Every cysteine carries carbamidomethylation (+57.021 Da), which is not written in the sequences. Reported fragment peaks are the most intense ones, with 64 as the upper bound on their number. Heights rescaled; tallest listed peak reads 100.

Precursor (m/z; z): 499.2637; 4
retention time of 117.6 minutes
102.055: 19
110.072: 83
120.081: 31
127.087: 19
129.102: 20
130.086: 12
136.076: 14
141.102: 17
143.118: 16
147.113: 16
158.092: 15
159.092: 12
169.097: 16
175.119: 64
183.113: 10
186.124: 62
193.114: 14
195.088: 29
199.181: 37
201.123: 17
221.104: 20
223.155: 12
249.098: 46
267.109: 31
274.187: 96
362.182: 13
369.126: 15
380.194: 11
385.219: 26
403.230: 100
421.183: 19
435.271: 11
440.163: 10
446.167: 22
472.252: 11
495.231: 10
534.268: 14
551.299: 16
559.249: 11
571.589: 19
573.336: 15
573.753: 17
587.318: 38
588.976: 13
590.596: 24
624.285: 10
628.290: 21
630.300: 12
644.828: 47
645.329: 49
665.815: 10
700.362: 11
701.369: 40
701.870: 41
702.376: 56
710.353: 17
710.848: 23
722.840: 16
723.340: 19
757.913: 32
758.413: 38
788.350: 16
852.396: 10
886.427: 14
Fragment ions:
| m/z | ion |
|---|---|
| 175.12 | y1 |
| 274.19 | y2 |
| 403.23 | y3 |
| 573.34 | y5 |
| 702.38 | y6 |
| 587.32 | y10++ |
| 644.83 | y11++ |
| 701.37 | y12++ |
| 757.91 | y13++ |
| 551.30 | y14+++ |
| 158.09 | y1-NH3 |
| 385.22 | y3-H2O |
| 193.11 | y3-H2O++ |
| 186.12 | a2 |
| 183.11 | int. SL-H2O |
| 201.12 | int. SL |
| 249.10 | int. EH-H2O |
| 267.11 | int. EH |
| 362.18 | int. EHI-H2O |
| 380.19 | int. EHI |
| 472.25 | int. DSLR |
| 102.06 | immonium E |
| 110.07 | immonium H |
| 645.33 | y11++ isotope |
| 701.87 | y12++ isotope |
| 758.41 | y13++ isotope |
Candidates, best first:
  NVEHIIDSLRN(+0.98)EGIEVR (prob. 0.99)
Mods: deamidation on N11; Chemical formula: C84H140N26O30; Calculated mass: 1993.0229 Da; Precursor error: +1.4 ppm; Cleavages seen: 10 of 16; Species: Homo sapiens; Order taken from the database: N1-E3, S8-N11, G13-I14

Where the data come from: This one is from Homo sapiens. Experimental condition: method: Q Exactive, LC-MS/MS. Proteins were cut into peptides with trypsin. Fragmentation by HCD.